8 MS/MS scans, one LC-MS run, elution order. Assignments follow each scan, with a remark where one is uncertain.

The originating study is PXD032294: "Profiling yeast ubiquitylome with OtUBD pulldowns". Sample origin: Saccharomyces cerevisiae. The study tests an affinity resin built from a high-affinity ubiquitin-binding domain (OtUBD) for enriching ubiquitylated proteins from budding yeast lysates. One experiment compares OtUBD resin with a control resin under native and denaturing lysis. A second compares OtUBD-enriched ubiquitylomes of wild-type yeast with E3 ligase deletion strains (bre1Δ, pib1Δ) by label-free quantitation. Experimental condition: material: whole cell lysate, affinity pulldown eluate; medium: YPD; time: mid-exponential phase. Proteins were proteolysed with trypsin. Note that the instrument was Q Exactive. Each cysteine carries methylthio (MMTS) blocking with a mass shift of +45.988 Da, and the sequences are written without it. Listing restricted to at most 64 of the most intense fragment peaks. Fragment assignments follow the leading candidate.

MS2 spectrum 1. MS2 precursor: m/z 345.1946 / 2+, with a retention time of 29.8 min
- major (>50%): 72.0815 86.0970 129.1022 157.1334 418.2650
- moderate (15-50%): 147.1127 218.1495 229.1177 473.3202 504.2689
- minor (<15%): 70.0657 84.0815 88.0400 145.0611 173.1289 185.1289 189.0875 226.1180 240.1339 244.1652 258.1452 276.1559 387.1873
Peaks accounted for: nothing assigned
Candidate: unassigned
Precursor neutral mass: 688.375 Da

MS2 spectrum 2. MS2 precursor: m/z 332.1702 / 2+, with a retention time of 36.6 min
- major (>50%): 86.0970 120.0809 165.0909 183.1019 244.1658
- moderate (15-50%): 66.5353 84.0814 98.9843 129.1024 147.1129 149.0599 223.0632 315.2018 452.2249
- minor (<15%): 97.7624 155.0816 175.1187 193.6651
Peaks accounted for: nothing assigned
Candidate: no confident match
Precursor neutral mass: 662.326 Da

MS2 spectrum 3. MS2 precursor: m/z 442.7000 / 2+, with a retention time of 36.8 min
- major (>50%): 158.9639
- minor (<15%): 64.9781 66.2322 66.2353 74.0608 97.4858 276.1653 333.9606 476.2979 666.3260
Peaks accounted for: 276.17: y2 +TR; 666.33: y5 +NFE; 74.06: T immonium
Candidate: M[Oxidation]ANFETR, 0.65
Precursor neutral mass: 883.385 Da

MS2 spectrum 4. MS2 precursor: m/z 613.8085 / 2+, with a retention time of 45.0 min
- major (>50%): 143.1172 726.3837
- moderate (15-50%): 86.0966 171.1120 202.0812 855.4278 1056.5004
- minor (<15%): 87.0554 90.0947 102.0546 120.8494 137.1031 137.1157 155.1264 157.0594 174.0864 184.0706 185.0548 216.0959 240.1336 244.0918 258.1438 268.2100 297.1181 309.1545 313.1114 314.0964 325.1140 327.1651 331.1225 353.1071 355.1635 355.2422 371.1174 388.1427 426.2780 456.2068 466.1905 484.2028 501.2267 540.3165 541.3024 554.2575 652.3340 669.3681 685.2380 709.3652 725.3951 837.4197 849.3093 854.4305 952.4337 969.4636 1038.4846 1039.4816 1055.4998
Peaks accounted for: nothing assigned
Candidate: no reliable match
Precursor neutral mass: 1225.602 Da

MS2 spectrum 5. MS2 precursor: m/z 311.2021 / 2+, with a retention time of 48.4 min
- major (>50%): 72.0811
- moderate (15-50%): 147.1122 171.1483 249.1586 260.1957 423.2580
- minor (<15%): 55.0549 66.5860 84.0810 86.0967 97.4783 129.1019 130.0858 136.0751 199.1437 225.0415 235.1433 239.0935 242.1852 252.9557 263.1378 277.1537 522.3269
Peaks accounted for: nothing assigned
Candidate: not identified
Precursor neutral mass: 620.390 Da

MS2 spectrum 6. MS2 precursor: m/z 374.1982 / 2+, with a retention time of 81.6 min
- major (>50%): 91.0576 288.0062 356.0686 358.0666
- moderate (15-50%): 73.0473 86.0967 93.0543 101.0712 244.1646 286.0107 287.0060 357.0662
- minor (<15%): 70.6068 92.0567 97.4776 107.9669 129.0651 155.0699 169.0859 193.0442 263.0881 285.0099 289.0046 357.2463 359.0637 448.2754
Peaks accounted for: nothing assigned
Candidate: not identified
Precursor neutral mass: 746.382 Da

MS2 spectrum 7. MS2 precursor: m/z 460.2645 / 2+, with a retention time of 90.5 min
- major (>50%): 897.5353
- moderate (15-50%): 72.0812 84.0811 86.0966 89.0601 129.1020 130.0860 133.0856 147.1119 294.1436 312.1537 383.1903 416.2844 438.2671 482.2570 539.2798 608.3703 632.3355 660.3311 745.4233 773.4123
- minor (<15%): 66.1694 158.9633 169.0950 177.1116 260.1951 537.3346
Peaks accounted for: nothing assigned
Candidate: unknown
Precursor neutral mass: 918.514 Da

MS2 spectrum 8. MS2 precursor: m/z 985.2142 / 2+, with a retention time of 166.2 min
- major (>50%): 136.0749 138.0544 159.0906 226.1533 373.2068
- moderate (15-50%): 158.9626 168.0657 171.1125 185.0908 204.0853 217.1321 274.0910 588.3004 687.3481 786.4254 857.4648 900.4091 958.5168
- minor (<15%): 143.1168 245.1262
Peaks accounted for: nothing assigned
Candidate: no reliable match
Precursor neutral mass: 1968.414 Da